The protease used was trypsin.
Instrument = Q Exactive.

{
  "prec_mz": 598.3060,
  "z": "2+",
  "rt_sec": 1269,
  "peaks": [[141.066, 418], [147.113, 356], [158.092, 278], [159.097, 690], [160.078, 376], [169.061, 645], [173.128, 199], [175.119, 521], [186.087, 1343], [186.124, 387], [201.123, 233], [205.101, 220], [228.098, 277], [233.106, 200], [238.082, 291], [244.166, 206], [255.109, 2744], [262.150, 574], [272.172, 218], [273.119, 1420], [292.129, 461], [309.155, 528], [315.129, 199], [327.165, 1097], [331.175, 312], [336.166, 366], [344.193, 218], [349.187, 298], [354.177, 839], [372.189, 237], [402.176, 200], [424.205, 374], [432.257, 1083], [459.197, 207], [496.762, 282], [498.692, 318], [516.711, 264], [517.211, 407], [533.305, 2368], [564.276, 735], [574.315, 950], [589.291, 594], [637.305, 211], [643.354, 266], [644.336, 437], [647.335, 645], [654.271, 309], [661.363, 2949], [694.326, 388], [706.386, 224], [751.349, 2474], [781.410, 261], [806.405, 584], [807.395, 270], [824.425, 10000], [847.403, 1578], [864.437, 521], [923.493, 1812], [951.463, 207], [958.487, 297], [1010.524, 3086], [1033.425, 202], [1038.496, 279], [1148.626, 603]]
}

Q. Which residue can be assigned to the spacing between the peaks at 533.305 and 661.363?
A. Gap of 128.058 observed, consistent with residue mass 128.059 for glutamine (Q).

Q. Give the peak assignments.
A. 175.119 y1 | 262.150 y2 | 432.257 y4 | 533.305 y5 | 661.363 y6 | 824.425 y7 | 923.493 y8 | 1010.524 y9 | 186.087 b2 | 273.119 b3 | 372.189 b4 | 643.354 y6-H2O | 644.336 y6-NH3 | 807.395 y7-NH3 | 496.762 y9-H2O(2+) | 169.061 b2-NH3 | 255.109 b3-H2O | 354.177 b4-H2O | 158.092 a2 | 344.193 a4 | 173.128 LS-CO internal | 201.123 LS internal | 292.129 YQ internal

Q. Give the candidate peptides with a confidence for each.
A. ANSVYQTGLSR (prob. 99%)

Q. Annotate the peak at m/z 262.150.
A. The peak at m/z 262.150 belongs to y2, i.e. the last 2 residues (SR), charge 1+.